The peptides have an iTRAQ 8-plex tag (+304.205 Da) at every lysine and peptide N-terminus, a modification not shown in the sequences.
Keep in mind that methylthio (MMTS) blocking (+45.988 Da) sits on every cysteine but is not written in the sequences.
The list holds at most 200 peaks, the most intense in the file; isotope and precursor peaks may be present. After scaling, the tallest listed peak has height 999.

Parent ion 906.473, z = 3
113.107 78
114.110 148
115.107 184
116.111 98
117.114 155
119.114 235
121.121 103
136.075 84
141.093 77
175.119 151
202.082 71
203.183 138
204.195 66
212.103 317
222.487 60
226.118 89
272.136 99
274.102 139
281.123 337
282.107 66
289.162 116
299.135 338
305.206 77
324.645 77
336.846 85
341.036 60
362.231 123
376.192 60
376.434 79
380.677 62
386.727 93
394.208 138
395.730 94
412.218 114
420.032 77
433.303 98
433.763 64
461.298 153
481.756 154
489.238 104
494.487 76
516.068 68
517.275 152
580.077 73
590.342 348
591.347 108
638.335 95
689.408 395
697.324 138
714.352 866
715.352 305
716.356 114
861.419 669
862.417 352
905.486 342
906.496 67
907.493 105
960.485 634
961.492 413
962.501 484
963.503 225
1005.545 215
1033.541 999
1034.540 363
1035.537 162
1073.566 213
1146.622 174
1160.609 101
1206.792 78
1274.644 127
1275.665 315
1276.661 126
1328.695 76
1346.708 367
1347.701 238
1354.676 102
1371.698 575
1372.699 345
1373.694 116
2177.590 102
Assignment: GVEVTDGAIEAPNSIVFPQAENR (0.99)
Formula: C111[13C]7H189N32[15N]O40; Calculated monoisotopic mass: 2716.3975 Da; Bonds covered: 18 of 22; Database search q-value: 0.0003; Observed mass: 2716.397 Da; Residues whose order the peaks leave open: T5-G7, P18-Q19, A20-E21
Fragment ions: 175.119 = y1+ | 289.162 = y2+ | 489.238 = y4+ | 714.352 = y6+ | 861.419 = y7+ | 960.485 = y8+ | 1073.566 = y9+ | 1160.609 = y10+ | 1274.644 = y11+ | 1371.698 = y12+ | 362.231 = b1+ | 461.298 = b2+ | 590.342 = b3+ | 689.408 = b4+ | 962.501 = b7+ | 1033.541 = b8+ | 1146.622 = b9+ | 1275.665 = b10+ | 1346.708 = b11+ | 272.136 = y2-NH3+ | 697.324 = y6-NH3+ | 1354.676 = y12-NH3+ | 1328.695 = b11-H2O+ | 433.303 = a2+ | 1005.545 = a8+ | 202.082 = internal NS | 212.103 = internal PN | 226.118 = internal PQ | 274.102 = internal TDG | 281.123 = internal PNS-H2O | 299.135 = internal PNS | 412.218 = internal PNSI | 113.107 = reporter ion | 114.110 = reporter ion | 115.107 = reporter ion | 116.111 = reporter ion | 117.114 = reporter ion | 119.114 = reporter ion | 121.121 = reporter ion | 591.347 = b3+ isotope | 715.352 = y6+ isotope | 716.356 = y6+ 2nd isotope | 862.417 = y7+ isotope | 961.492 = y8+ isotope | 963.503 = b7+ isotope | 1034.540 = b8+ isotope | 1035.537 = b8+ 2nd isotope | 1276.661 = b10+ isotope | 1347.701 = b11+ isotope | 1372.699 = y12+ isotope | 1373.694 = y12+ 2nd isotope

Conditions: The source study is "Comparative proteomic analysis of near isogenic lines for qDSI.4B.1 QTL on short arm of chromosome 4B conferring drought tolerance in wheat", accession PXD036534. This one is from Triticum aestivum. Sample details: strain: near-isogenic line pair qDSI.4B.1-8; material: flag leaf; time: 7 days after anthesis; fraction: 8. The proteins had been digested by trypsin. Tandem mass spectra were obtained on Q Exactive HF.